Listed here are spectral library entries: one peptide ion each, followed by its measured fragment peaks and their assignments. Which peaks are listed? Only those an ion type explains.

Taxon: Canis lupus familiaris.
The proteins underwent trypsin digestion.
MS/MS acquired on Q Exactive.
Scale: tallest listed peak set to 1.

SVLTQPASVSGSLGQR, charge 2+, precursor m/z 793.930
[1058.560:1.000] = y(11), [187.108:0.492] = b(2), [159.113:0.290] = a(2), [383.227:0.157] = b(4)-H2O, [215.139:0.138] = internal LT
[704.370:0.081] = y(7), [187.144:0.076] = internal LT-CO, [300.191:0.071] = b(3), [890.466:0.068] = y(9), [1186.613:0.063] = y(12)
[197.129:0.059] = internal LT-H2O, [230.114:0.057] = internal TQ, [401.239:0.057] = b(4), [1040.542:0.051] = y(11)-H2O, [803.438:0.050] = y(8)
[175.120:0.048] = y(1), [212.105:0.041] = internal TQ-H2O
Conf.: 0.99